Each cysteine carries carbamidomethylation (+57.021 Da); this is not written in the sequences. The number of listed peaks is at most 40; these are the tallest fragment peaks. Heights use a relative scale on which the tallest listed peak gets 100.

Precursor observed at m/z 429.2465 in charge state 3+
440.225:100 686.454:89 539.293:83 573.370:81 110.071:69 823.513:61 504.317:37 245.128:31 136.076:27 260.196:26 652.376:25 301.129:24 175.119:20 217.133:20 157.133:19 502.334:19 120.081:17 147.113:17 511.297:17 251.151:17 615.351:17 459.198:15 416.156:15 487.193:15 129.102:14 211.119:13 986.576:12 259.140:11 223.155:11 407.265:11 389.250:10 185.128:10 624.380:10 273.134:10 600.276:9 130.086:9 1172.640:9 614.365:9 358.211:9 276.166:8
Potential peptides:
1) IADYHLALITR 0.99
Modified residues: none; Formula: C59H96N16O16; Theoretical neutral mass: 1284.7190 Da; Mass error: -1.0 ppm; Bond coverage: 10 of 10; Measured neutral mass: 1284.718 Da; Order taken from the database: none
Fragment assignments: imm H (110.071); imm Y (136.076); a2 (157.133); y1 (175.119); b2 (185.128); internal HL-28 (223.155); internal HL (251.151); y2-17 (259.140); internal YH-28 (273.134); y2 (276.166); internal YH (301.129); y3 (389.250); internal DYH (416.156); internal ADYH (487.193); y4 (502.334); y5 (573.370); b5 (600.276); y6 (686.454); y7 (823.513); y8 (986.576); y10 (1172.640)

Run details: Species in the dataset: Spodoptera frugiperda and Trichoplusia ni. Sample details: strain: Sf21; material: cells; extract: tryptic peptides, high pH reversed-phase prefractionated; method: MaxQuant Andromeda peak list, HCD FTMS. Protein digestion was performed with trypsin. These are deconvoluted peaks, so an ion of higher charge, the precursor included, can appear at its 1+ m/z.